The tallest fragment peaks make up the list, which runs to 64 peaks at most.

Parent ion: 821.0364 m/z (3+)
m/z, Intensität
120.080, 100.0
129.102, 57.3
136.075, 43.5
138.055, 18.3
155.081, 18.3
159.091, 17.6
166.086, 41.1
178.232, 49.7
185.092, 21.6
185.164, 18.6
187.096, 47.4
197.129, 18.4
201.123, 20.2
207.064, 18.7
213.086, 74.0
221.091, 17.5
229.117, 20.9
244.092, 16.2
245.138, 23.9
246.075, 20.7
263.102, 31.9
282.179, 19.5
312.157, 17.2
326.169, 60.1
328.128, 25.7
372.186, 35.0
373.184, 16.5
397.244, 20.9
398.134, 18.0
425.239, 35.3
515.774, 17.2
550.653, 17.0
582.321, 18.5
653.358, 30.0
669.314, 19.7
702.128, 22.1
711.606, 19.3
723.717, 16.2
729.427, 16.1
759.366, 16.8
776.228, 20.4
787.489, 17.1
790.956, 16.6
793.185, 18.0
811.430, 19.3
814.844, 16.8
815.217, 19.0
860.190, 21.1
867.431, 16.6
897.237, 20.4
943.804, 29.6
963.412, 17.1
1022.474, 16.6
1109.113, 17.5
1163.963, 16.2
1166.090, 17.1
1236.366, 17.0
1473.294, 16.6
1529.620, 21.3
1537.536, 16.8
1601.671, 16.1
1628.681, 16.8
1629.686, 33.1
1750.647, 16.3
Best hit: DGKAPLATGEDDDDEVPDLVENF
Estimated confidence: very likely, 90%
Calculated mass: 2460.0816 Da | Precursor error: +2.3 ppm | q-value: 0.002 | Source protein: Transcription factor BTF3 (BTF3, P20290) | Residues: 175-197 | Measured neutral mass: 2460.087 Da | Residues whose order the peaks leave open: D1-A4, P5-L6, T8-G9, E10-E15, P17-N22
Peak identities: [(166.086, "y1+"), (372.186, "b4+"), (582.321, "b6+"), (653.358, "b7+"), (811.430, "b9+"), (1529.620, "b15+"), (1628.681, "b16+"), (814.844, "b16++"), (263.102, "y2-NH3+"), (282.179, "int APL"), (326.169, "int EVP"), (425.239, "int VPDL"), (120.080, "imm(F)")]

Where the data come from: Species sampled: Homo sapiens. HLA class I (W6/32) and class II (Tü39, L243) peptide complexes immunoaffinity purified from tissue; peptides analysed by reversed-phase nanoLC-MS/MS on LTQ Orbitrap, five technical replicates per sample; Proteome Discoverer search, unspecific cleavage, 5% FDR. Experimental condition: material: tumor tissue; clinical group: clear cell renal cell carcinoma; extract: HLA class II peptides (Tü39 and L243 immunoprecipitation). Proteolytic digestion was not part of the sample preparation. Recorded with HCD fragmentation (instrument: LTQ Orbitrap).